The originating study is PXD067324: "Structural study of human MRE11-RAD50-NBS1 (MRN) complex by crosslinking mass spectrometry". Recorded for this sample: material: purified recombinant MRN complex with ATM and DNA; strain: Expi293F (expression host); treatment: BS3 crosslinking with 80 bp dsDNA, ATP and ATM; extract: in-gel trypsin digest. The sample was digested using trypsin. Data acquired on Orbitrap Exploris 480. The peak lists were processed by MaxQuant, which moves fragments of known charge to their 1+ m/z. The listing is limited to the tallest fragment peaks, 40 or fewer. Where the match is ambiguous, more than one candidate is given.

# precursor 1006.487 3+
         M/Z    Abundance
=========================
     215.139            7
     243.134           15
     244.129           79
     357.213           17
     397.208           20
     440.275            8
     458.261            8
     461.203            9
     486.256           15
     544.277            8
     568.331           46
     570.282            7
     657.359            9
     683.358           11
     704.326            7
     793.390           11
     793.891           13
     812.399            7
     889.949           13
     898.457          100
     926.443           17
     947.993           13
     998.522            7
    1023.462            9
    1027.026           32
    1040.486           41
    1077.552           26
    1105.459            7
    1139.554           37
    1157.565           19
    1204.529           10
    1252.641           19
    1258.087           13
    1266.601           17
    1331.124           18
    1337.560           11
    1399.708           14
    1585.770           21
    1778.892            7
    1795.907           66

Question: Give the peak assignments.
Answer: y3 +HKR at 440.275 | y5 +GA at 568.331 | y6 +D at 683.358 | y7 +E at 812.399 | y8 +N at 926.443 | y9 +N at 1040.486 | y10 +V at 1139.554 | y10 2+ at 570.282 | y11 +L at 1252.641 | y12 +F at 1399.708 | y14 +GE at 1585.770 | y14 2+ at 793.390 | y16 +PI at 1795.907 | y16 2+ at 898.457 | y17 2+ +V at 947.993 | y18 2+ +T at 998.522 | y19 2+ +G at 1027.026 | y20 2+ +T at 1077.552 | y21 2+ +C[Carbamidomethyl] at 1157.565 | y22 2+ +W[Dioxidation] at 1266.601 | y23 2+ +E at 1331.124 | b3 +SGV at 244.129 | b4 +L at 357.213 | b5 +E at 486.256 | b6 +W[Dioxidation] at 704.326 | y9-NH3 at 1023.462 | y16-NH3 at 1778.892 | y16-NH3 2+ at 889.949 | y22-NH3 2+ at 1258.087 | b10-H2O at 1105.459 | b11-H2O at 1204.529 | a5 at 458.261 | internal LE-CO at 215.139 | internal LE at 243.134 | internal PIGE at 397.208 | internal LEW[Dioxidation] at 461.203 | internal PIGEF at 544.277 | internal PIGEFL at 657.359 | y14 2+ 13C at 793.891

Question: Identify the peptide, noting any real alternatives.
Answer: SGVLEW[Dioxidation]C[Carbamidomethyl]TGTVPIGEFLVNNEDGAHKR
Reliability: 90%